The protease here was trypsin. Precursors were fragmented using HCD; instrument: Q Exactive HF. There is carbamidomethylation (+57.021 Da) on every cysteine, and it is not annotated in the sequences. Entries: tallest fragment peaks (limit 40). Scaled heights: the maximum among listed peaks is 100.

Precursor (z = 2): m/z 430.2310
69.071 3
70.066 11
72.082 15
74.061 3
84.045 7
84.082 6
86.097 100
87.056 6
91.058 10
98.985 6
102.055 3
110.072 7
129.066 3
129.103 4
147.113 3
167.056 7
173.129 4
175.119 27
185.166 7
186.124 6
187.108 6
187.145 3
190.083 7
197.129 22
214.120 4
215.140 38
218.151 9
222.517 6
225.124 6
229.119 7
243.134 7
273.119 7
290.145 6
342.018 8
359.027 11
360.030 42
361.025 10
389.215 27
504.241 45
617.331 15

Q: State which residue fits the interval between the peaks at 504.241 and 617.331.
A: Gap: 113.090 | Match: leucine or isoleucine (L/I) | Residue mass: 113.084

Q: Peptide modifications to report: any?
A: None.

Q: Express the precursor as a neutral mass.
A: Taking the proton mass 1.00728 off the m/z and then multiplying by 2 gives 858.447 Da.

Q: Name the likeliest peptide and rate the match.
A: ELIDVDR
Posterior probability: 98%
Could also be: none

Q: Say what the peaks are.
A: Imm-L/I 86.097 | y4+ 504.241 | a2+ 215.140 | y1+ 175.119 | y3+ 389.215 | y5+ 617.331 | Imm-V 72.082 | b2+ 243.134 | Imm-E-H2O 84.045 | y2-NH3+ 273.119 | internal ID 229.119 | b2-H2O+ 225.124 | y2+ 290.145 | a1+ 102.055

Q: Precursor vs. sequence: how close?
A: Error +3.2 ppm vs. calculated m/z 430.2296.